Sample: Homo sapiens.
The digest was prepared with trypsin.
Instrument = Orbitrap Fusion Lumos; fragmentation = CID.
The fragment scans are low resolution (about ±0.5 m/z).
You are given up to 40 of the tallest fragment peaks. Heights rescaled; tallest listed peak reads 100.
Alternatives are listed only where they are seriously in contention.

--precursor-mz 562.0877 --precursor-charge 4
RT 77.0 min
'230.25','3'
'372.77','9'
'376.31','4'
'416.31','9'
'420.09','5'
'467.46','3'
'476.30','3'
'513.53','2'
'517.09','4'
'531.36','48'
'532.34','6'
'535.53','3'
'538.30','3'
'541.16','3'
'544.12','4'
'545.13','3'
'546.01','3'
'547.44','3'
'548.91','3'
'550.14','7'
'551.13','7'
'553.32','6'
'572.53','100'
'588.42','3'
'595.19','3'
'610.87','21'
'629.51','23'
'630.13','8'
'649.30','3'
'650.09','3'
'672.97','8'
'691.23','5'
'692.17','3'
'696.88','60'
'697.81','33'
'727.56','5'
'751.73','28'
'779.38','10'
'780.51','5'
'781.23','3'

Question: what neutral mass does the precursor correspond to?
By the relation M = (m/z − 1.00728) × 4, M is 2244.322 Da.

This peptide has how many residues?
Peptide length = 14 residues.

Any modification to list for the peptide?
The answer is yes: a TMT 6/10/11-plex tag on the N-terminus, a TMT 6/10/11-plex tag on K12 and a TMT 6/10/11-plex tag on K14.

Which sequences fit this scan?
1. [TMT6plex]-ADDGRPFPQVIK[TMT6plex]SK[TMT6plex] | 99%

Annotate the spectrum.
572.53  y11^3
531.36  b3
751.73  y9^2
629.51  y7^2
610.87  y12^3
372.77  b5^2
416.31  b2
532.34  b3 iso1
376.31  y1
588.42  b4